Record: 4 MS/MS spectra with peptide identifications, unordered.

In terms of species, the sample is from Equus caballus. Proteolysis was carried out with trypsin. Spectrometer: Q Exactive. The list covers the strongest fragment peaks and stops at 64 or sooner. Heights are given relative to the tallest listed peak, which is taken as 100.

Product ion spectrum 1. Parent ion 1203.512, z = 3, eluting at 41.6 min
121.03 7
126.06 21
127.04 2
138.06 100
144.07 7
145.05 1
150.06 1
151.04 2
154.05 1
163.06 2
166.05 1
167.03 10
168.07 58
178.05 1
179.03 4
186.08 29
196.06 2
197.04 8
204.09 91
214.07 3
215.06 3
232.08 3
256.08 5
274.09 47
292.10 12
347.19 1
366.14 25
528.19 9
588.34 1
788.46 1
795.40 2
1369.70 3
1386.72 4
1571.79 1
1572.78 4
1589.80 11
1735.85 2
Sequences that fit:
#1 QELN(HexNAc4Hex6Fuc1NeuAc1)NSLQLAEK (confidence 90%)
PTMs: an N-glycan of composition HexNAc4Hex6Fuc1NeuAc1 on N4; Bonds covered: 3 of 11; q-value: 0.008; Species: Equus caballus
Assignments: {"HexNAc fragment": 138.06, "HexNAc fragment": 144.07, "HexNAc-2H2O": 168.07, "HexNAc-H2O": 186.08, "HexNAc": 204.09, "NeuAc-H2O": 274.09, "NeuAc": 292.10, "y(3)": 347.19, "HexHexNAc": 366.14, "Hex2HexNAc": 528.19, "y(5)": 588.34, "y(7)": 788.46, "Y1++": 795.40, "Y0": 1386.72, "Y1": 1589.80, "Y1+Fuc": 1735.85}

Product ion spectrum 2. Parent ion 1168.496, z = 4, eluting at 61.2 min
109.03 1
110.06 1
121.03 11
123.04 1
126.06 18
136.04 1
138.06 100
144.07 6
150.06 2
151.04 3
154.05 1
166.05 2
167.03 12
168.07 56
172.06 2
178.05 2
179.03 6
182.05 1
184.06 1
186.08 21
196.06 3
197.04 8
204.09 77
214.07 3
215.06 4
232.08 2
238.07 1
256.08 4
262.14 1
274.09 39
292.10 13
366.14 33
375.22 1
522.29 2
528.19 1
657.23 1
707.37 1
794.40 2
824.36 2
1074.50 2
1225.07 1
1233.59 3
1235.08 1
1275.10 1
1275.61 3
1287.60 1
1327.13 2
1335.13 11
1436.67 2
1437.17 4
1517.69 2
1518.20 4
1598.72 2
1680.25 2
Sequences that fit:
#1 WEEELHHLQEQN(HexNAc4Hex5NeuAc2)VSNAFLDK (confidence 90%)
PTMs: an N-glycan of composition HexNAc4Hex5NeuAc2 on N12; Bonds covered: 7 of 19; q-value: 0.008; Species: Equus caballus
Assignments: {"HexNAc fragment": 138.06, "HexNAc fragment": 144.07, "HexNAc-2H2O": 168.07, "HexNAc-H2O": 186.08, "HexNAc": 204.09, "y(2)": 262.14, "NeuAc-H2O": 274.09, "NeuAc": 292.10, "HexHexNAc": 366.14, "y(3)": 375.22, "y(4)": 522.29, "Hex2HexNAc": 528.19, "HexHexNAcNeuAc": 657.23, "y(6)": 707.37, "y(7)": 794.40, "b(6)": 824.36, "b(8)": 1074.50, "Y0++": 1233.59, "Y1++": 1335.13, "Y2++": 1436.67, "Y2++ iso1": 1437.17, "Y3++": 1517.69, "Y3++ iso1": 1518.20, "Y4++": 1598.72}

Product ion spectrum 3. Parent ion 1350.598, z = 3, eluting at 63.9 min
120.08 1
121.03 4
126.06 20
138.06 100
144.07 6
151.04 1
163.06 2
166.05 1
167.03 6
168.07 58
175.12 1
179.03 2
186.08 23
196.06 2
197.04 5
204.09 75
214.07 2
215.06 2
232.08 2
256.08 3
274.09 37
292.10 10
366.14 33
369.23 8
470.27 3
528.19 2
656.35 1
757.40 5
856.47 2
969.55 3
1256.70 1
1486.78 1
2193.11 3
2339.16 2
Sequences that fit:
#1 FIN(HexNAc4Hex5Fuc1NeuAc1)ETESTVIVTWTPPR (confidence 90%)
PTMs: an N-glycan of composition HexNAc4Hex5Fuc1NeuAc1 on N3; Bonds covered: 9 of 16; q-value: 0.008; Species: Equus caballus
Assignments: {"immonium F": 120.08, "HexNAc fragment": 138.06, "HexNAc fragment": 144.07, "HexNAc-2H2O": 168.07, "y(1)": 175.12, "HexNAc-H2O": 186.08, "HexNAc": 204.09, "NeuAc-H2O": 274.09, "NeuAc": 292.10, "HexHexNAc": 366.14, "y(3)": 369.23, "y(4)": 470.27, "Hex2HexNAc": 528.19, "y(5)": 656.35, "y(6)": 757.40, "y(7)": 856.47, "y(8)": 969.55, "y(11)": 1256.70, "y(13)": 1486.78, "Y1": 2193.11, "Y1+Fuc": 2339.16}

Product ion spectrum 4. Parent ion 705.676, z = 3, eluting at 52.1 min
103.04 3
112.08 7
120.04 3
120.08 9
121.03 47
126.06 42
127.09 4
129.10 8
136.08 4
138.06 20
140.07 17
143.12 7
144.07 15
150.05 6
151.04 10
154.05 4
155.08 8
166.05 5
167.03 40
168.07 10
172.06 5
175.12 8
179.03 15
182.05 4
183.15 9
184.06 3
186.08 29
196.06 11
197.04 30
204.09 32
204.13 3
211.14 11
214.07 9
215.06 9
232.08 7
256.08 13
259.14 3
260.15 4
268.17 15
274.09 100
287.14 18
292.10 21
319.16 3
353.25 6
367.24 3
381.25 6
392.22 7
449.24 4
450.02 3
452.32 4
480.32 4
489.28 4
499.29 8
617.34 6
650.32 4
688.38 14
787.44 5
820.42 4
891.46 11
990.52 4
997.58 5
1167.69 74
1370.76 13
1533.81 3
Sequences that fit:
#1 LGPLVAQAAT(O-HexNAc1Hex1NeuAc2)AR (confidence 90%)
PTMs: O-linked sugar of composition HexNAc1Hex1NeuAc2 on T10; Bonds covered: 7 of 11; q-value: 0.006; Species: Equus caballus
Assignments: {"int. GP-CO": 127.09, "HexNAc fragment": 138.06, "a(2)": 143.12, "HexNAc fragment": 144.07, "int. GP": 155.08, "HexNAc-2H2O": 168.07, "y(1)": 175.12, "int. PL-CO": 183.15, "HexNAc-H2O": 186.08, "HexNAc": 204.09, "int. PL": 211.14, "b(3)": 268.17, "NeuAc-H2O": 274.09, "NeuAc": 292.10, "a(4)": 353.25, "int. GPLV": 367.24, "b(4)": 381.25, "a(5)": 452.32, "b(5)": 480.32, "y(5)": 489.28, "y(10)++": 499.29, "y(6)": 617.34, "y(7)": 688.38, "y(8)": 787.44, "y(10)": 997.58, "Y0": 1167.69, "Y1": 1370.76}